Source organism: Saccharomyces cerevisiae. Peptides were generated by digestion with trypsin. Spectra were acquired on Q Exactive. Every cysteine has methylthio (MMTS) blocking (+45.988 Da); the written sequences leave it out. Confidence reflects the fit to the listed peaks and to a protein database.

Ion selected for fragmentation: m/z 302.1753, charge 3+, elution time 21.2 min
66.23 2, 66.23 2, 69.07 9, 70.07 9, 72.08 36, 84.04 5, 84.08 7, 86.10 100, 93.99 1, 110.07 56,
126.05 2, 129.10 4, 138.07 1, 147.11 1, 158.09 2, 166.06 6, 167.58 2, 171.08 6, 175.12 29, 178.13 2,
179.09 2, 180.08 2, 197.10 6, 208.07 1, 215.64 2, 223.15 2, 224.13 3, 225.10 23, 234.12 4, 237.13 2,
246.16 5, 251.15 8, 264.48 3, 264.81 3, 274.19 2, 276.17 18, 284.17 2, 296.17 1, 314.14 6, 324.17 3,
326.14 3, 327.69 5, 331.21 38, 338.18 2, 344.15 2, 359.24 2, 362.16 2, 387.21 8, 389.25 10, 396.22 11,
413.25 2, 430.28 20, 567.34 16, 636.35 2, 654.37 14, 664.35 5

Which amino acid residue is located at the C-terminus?
R, that is, arginine.

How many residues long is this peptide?
8 residues in total.

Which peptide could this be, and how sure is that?
IHSHVGVR 0.99

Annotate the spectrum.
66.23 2 [?], 66.23 2 [?], 69.07 9 [?], 70.07 9 [?], 72.08 36 [immonium V], 84.04 5 [?], 84.08 7 [?], 86.10 100 [immonium L/I], 93.99 1 [?], 110.07 56 [immonium H],
126.05 2 [?], 129.10 4 [?], 138.07 1 [?], 147.11 1 [?], 158.09 2 [y1-NH3], 166.06 6 [?], 167.58 2 [?], 171.08 6 [?], 175.12 29 [y1], 178.13 2 [?],
179.09 2 [?], 180.08 2 [?], 197.10 6 [internal-HS-CO], 208.07 1 [?], 215.64 2 [y4^2+], 223.15 2 [a2], 224.13 3 [?], 225.10 23 [internal-HS], 234.12 4 [?], 237.13 2 [internal-HV],
246.16 5 [?], 251.15 8 [b2], 264.48 3 [y7^3+], 264.81 3 [?], 274.19 2 [y2], 276.17 18 [?], 284.17 2 [y5^2+], 296.17 1 [prec-H2O^3+], 314.14 6 [?], 324.17 3 [internal-SHV],
326.14 3 [?], 327.69 5 [y6^2+], 331.21 38 [y3], 338.18 2 [b3], 344.15 2 [internal-HSH-H2O], 359.24 2 [?], 362.16 2 [internal-HSH], 387.21 8 [y7-H2O^2+], 389.25 10 [?], 396.22 11 [y7^2+],
413.25 2 [y4-NH3], 430.28 20 [y4], 567.34 16 [y5], 636.35 2 [y6-H2O], 654.37 14 [y6], 664.35 5 [?]